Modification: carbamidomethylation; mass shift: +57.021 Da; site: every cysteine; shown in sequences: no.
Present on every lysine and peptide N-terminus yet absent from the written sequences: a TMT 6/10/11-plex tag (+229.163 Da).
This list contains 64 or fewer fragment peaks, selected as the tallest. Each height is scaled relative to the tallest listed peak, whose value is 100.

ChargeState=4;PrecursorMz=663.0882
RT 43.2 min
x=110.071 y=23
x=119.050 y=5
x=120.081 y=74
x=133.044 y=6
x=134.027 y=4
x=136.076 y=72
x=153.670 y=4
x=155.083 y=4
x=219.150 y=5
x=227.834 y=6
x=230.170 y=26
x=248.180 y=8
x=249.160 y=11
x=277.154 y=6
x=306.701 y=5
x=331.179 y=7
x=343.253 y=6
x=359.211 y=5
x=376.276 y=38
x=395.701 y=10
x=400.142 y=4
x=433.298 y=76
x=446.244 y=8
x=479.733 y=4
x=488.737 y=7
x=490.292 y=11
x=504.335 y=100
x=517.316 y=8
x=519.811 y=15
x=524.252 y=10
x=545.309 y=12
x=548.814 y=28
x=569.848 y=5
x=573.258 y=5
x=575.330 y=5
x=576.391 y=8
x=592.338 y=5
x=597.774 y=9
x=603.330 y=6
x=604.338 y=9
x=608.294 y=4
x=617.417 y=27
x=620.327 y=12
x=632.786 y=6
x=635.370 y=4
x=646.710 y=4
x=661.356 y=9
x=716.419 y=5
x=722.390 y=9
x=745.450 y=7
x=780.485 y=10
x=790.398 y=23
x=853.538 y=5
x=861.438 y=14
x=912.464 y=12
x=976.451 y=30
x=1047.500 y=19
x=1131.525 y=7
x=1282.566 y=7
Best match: IM[Oxidation]NGEADAM[Oxidation]SLDGGFVYIAGK
P(correct): 99%
PTMs: oxidation on M2 and oxidation on M9
Chemical formula: C110[13C]8H187N25[15N]2O37S2
Calculated mass: 2648.3232 Da
Precursor error: +0.2 ppm
Intensity explained: 65%
Backbone bonds with an ion: 13 of 20
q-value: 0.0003
Protein match: Serotransferrin (TF, P02787)
Position in protein: 400-420
Protein's organism: Homo sapiens
Peak annotations: 120.081 -> Imm-F; 136.076 -> Imm-Y; 230.170 -> intact tag; 249.160 -> internal-YI-CO; 277.154 -> internal-YI; 343.253 -> b1; 376.276 -> y1; 433.298 -> y2; 490.292 -> b2; 504.335 -> y3; 604.338 -> b3; 617.417 -> y4; 661.356 -> b4; 780.485 -> y5; 790.398 -> b5; 861.438 -> b6; 912.464 -> b7-CH4SO; 976.451 -> b7; 1047.500 -> b8

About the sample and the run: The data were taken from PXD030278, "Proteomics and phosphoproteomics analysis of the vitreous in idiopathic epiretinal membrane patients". Sample: Homo sapiens. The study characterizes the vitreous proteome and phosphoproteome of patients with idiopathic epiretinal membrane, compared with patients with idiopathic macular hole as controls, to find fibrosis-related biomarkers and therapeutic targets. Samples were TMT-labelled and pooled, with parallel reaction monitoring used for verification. The proteins were cleaved with trypsin. Note that the data were acquired on Orbitrap Exploris 480 with HCD fragmentation.